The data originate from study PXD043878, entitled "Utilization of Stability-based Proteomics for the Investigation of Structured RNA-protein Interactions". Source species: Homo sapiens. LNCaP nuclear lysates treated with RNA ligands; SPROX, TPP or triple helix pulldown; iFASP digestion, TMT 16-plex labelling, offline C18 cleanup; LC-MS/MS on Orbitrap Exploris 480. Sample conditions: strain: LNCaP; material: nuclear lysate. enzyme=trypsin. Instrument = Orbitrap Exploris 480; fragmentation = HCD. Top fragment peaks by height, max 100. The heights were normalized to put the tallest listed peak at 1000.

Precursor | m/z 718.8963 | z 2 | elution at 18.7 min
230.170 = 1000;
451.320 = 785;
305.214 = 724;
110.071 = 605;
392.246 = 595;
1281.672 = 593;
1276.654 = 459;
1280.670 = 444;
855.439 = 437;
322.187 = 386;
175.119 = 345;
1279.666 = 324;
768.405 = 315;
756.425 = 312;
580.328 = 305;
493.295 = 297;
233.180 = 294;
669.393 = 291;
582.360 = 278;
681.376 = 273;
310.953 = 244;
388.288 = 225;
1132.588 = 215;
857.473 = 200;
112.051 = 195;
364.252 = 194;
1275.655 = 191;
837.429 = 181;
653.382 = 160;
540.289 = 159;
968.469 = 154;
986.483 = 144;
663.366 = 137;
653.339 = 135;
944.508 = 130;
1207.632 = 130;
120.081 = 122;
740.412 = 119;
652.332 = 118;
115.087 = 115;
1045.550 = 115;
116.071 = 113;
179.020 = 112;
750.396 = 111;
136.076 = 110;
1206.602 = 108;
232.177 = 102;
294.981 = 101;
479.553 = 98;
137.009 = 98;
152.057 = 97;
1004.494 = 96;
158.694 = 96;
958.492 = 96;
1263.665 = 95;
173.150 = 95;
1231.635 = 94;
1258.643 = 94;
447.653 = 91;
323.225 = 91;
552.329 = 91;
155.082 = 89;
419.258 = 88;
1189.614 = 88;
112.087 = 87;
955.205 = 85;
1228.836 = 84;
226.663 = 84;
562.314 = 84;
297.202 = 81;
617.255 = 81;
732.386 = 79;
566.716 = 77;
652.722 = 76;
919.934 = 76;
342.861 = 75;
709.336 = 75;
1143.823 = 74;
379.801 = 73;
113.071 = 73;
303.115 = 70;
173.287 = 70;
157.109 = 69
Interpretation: (tmtpro)-STSTSSMK(tmtpro)
Posterior probability: 0.99
Runners-up: none
Mods: a TMTpro tag on the N-terminus and a TMTpro tag on K8
Elemental formula: C47[13C]14H107N11[15N]4O21S
Precursor mass error: -4.0 ppm
Matched intensity: 40%
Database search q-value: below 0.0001
Protein match: Microtubule-associated protein 4 (MAP4, P27816)
Residues: 863-870
Protein's organism: Homo sapiens
Precursor neutral mass: 1435.778 Da
Stretches of unproven order: none
Marked peaks:
305.214,whole tag
364.252,a1
392.246,b1
451.320,y1
493.295,b2
552.329,a3
562.314,b3-H2O
580.328,b3
582.360,y2
653.382,a4
663.366,b4-H2O
669.393,y3
681.376,b4
740.412,a5
750.396,b5-H2O
756.425,y4
768.405,b5
837.429,b6-H2O
855.439,b6
857.473,y5
944.508,y6
968.469,b7-H2O
986.483,b7
1045.550,y7